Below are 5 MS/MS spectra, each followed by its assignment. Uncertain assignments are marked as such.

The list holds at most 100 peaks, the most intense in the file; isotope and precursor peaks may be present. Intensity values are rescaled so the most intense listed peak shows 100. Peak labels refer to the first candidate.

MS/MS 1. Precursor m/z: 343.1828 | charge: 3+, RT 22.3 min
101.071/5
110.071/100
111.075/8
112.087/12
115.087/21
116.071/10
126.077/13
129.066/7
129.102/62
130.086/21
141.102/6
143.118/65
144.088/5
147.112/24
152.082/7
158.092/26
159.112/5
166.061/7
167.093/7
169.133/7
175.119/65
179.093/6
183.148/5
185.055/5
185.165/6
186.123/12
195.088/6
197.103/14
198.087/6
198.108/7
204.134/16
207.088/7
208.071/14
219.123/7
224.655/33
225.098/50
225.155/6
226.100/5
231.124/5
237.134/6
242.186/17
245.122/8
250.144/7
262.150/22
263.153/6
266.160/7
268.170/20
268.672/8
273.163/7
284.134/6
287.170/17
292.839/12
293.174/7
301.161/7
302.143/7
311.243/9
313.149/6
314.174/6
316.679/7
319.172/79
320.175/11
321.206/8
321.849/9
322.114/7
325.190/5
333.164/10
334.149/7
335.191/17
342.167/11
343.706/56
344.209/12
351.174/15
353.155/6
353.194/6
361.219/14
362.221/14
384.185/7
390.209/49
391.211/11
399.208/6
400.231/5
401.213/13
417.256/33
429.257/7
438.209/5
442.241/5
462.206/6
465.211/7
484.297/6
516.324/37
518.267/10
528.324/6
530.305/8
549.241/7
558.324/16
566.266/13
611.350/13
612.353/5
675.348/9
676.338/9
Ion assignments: 147.112 y1 +K; 204.134 y2 +G; 465.211 y4 +NM[+15.9949]; 675.348 y6 +PL; 314.174 y8+++ +HK; 225.098 b2 +SH; 353.194 b3 +K; 129.102 y1-H2O; 130.086 y1-NH3; 186.123 y2-H2O; 287.170 y3-CH4SO; 401.213 y4-CH4SO; 611.350 y6-CH4SO; 207.088 b2-H2O; 273.163 b5-H2O++; 197.103 a2; 321.849 prec-CH4SO+++; 110.071 imm. H; 111.075 imm. H 13C; 226.100 b2 13C; 612.353 y6-CH4SO 13C
Sequence: SHKPLNM[+15.9949]GK
Match confidence: 0.99
PTMs: oxidation on M7 | Calculated mass: 1026.5280 Da | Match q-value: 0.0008 | Neutral mass: 1026.527 Da
Looks chimeric with: NVHSAGAAGSR/3 at m/z 342.84, with 175.119 y1; 262.150 y2; 319.172 y3; 351.174 b3; 390.209 y4; 438.209 b4; 518.267 y6; 566.266 b6; 676.338 y8

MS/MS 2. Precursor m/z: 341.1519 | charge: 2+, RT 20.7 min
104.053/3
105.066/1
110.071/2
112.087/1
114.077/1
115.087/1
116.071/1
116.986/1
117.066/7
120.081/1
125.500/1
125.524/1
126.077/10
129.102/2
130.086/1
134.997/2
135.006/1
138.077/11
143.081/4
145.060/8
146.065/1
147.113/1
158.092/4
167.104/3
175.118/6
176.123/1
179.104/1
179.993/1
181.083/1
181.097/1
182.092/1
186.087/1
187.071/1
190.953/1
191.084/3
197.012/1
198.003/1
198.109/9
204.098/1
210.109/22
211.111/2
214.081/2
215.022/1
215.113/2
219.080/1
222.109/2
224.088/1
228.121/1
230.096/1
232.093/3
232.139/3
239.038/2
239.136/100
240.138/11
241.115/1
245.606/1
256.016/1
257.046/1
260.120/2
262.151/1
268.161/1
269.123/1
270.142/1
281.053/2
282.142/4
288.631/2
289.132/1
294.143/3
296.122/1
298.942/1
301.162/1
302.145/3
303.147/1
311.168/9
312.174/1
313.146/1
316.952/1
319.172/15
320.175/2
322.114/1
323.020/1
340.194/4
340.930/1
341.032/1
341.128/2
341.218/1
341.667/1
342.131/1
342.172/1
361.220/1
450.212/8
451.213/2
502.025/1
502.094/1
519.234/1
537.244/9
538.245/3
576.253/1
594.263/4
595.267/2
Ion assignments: 175.118 y1 +R; 232.139 y2 +G; 319.172 y3 +S; 450.212 y4 +M; 537.244 y5 +S; 269.123 y5++; 594.263 y6 +G; 145.060 b2 +SG; 232.093 b3 +S; 158.092 y1-NH3; 215.113 y2-NH3; 301.162 y3-H2O; 302.145 y3-NH3; 519.234 y5-H2O; 260.120 y5-H2O++; 576.253 y6-H2O; 288.631 y6-H2O++; 214.081 b3-H2O; 117.066 a2; 204.098 a3; 104.053 imm. M; 112.087 imm. R-NH3; 146.065 b2 13C; 176.123 y1 13C; 289.132 y6-H2O++ 13C; 303.147 y3-NH3 13C; 320.175 y3 13C; 451.213 y4 13C; 538.245 y5 13C; 595.267 y6 13C
Sequence: SGSMSGR
Match confidence: 0.99
PTMs: none | Calculated mass: 680.2912 Da | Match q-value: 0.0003 | From protein: Inter-alpha-trypsin inhibitor heavy chain H4 (ITIH4, Q14624) | Position in protein: 282-288 | Taxon: Homo sapiens | Neutral mass: 680.289 Da

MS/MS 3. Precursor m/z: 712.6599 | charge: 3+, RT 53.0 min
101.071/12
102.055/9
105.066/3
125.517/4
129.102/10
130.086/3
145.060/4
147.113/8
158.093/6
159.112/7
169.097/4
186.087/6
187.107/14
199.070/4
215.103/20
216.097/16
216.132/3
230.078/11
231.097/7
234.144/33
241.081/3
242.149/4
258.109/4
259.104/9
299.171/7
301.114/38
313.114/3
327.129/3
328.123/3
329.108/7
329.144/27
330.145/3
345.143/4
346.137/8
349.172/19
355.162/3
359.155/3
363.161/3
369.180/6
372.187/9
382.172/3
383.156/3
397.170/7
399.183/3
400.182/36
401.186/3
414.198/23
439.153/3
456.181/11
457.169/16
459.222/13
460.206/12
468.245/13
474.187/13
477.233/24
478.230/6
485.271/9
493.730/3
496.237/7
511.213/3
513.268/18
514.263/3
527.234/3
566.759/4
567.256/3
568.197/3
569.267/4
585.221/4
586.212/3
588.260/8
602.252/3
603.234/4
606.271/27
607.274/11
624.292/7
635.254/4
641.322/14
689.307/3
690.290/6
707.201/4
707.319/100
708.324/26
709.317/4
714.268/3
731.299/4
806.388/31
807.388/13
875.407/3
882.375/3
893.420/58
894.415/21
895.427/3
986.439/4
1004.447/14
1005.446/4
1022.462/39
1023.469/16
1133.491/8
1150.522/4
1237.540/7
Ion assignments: 147.113 y1 +K; 234.144 y2 +S; 349.172 y3 +D; 477.233 y4 +Q; 606.271 y5 +E; 707.319 y6 +T; 806.388 y7 +V; 893.420 y8 +S; 1022.462 y9 +E; 1150.522 y10 +Q; 1237.540 y11 +S; 215.103 b2 +VD; 329.144 b3 +N; 400.182 b4 +A; 513.268 b5 +L; 641.322 b6 +Q; 129.102 y1-H2O; 130.086 y1-NH3; 216.132 y2-H2O; 459.222 y4-H2O; 460.206 y4-NH3; 588.260 y5-H2O; 689.307 y6-H2O; 690.290 y6-NH3; 875.407 y8-H2O; 1004.447 y9-H2O; 1133.491 y10-NH3; 566.759 y10-H2O++; 382.172 b4-H2O; 383.156 b4-NH3; 496.237 b5-NH3; 624.292 b6-NH3; 187.107 a2; 372.187 a4; 485.271 a5; 145.060 SG internal; 158.093 NA-CO internal; 186.087 NA internal; 216.097 QS internal; 230.078 DN internal; 231.097 TE internal; 242.149 LQ internal; 258.109 QE internal; 259.104 SGN internal; 299.171 NAL internal; 301.114 DNA internal; 346.137 SGNS internal; 359.155 TEQ internal; 414.198 DNAL internal; 101.071 imm. Q; 102.055 imm. E; 330.145 b3 13C; 401.186 b4 13C; 567.256 y10-H2O++ 13C; 607.274 y5 13C; 708.324 y6 13C; 807.388 y7 13C; 1005.446 y9-H2O 13C; 1023.469 y9 13C
Sequence: VDNALQSGNSQESVTEQDSK
Match confidence: 0.99
PTMs: none | Calculated mass: 2134.9614 Da | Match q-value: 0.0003 | Neutral mass: 2134.958 Da

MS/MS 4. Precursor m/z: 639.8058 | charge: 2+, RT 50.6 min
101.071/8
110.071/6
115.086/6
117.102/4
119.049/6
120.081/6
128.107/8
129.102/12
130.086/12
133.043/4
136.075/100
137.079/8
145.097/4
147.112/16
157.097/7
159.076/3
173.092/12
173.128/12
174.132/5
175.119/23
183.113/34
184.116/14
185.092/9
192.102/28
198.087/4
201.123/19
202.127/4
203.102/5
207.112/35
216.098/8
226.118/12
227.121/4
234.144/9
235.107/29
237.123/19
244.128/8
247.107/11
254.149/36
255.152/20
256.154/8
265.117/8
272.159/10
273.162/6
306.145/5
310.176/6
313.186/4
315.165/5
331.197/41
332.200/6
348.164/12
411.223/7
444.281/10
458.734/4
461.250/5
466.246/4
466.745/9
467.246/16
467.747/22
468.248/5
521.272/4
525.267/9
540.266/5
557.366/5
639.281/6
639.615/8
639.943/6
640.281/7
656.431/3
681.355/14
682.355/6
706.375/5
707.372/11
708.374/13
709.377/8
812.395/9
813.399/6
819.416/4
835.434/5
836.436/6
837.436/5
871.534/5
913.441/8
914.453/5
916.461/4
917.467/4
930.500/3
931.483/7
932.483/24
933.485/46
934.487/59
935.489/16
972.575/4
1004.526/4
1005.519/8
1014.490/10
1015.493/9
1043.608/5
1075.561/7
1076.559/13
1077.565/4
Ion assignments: 147.112 y1 +K; 310.176 y2 +Y; 411.223 y3 +T; 525.267 y4 +N; 681.355 y6 +GV; 812.395 y7 +M; 913.441 y8 +T; 1014.490 y9 +T; 265.117 b2 +YT; 129.102 y1-H2O; 130.086 y1-NH3; 247.107 b2-H2O; 237.123 a2; 315.165 VNT internal; 136.075 imm. Y; 137.079 imm. Y 13C; 682.355 y6 13C; 813.399 y7 13C; 1015.493 y9 13C
Sequence: YTTTMGVNTYK
Match confidence: 0.99
PTMs: none | Calculated mass: 1277.5962 Da | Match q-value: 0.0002 | From protein: Complement C1r subcomponent (C1R, P00736) | Position in protein: 389-399 | Taxon: Homo sapiens | Neutral mass: 1277.597 Da

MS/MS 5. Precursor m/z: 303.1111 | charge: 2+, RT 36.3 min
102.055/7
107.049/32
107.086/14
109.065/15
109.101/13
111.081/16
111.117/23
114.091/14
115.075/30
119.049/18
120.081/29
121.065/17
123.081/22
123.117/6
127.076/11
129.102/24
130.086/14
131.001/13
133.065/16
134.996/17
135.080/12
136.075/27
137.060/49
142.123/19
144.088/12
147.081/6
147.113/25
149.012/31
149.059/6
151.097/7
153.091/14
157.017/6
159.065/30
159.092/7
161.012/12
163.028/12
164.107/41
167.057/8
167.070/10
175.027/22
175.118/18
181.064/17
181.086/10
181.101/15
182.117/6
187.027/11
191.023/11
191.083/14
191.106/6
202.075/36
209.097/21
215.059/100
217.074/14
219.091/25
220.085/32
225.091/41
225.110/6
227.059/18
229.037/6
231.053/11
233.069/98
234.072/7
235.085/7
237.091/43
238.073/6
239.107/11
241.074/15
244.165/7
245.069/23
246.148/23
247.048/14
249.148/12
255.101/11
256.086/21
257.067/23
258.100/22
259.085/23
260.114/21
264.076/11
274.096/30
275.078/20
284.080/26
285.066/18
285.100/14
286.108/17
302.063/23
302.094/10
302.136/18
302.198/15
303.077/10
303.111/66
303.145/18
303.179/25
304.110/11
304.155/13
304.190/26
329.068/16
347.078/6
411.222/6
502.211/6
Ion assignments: none
Sequence: unknown
Neutral mass: 604.208 Da

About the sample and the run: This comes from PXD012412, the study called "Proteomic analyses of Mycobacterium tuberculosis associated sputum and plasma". Species listed for the study: Mycobacterium tuberculosis and Homo sapiens. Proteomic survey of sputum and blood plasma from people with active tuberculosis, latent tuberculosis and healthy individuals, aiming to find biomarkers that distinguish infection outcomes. Digestion: trypsin. The instrument was Q Exactive, and the fragmentation method was HCD.